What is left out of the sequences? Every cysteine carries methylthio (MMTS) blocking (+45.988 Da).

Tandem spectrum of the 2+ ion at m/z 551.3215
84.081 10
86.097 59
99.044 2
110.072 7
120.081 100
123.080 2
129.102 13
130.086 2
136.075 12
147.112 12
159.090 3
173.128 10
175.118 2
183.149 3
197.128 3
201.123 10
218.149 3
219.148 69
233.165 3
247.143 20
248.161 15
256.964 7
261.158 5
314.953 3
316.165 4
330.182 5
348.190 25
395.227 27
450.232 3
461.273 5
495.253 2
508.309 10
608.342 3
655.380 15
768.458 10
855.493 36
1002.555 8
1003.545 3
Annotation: 84.081 [immonium K-NH3], 86.097 [immonium L/I], 120.081 [immonium F], 129.102 [y1-H2O], 130.086 [y1-NH3], 147.112 [y1], 173.128 [int SL-CO], 201.123 [int SL], 219.148 [a2], 233.165 [int LF-CO], 247.143 [b2], 248.161 [y2], 261.158 [int LF], 316.165 [b3-H2O], 330.182 [int FSL-H2O], 348.190 [int FSL], 395.227 [y3], 461.273 [int SLFL], 495.253 [int FSLF], 508.309 [y4], 655.380 [y5], 768.458 [y6], 855.493 [y7], 1002.555 [y8]
Sequence: VFSLFLFTK, very high
PTMs: none; Chemical formula: C57H84N10O12; Intensity explained: 89%; Order taken from the database: none

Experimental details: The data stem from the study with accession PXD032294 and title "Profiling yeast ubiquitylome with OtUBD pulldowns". Species: Saccharomyces cerevisiae. Experimental condition: material: whole cell lysate, affinity pulldown eluate; medium: YPD; time: mid-exponential phase. The proteins underwent trypsin digestion. Mass spectrometer: Q Exactive.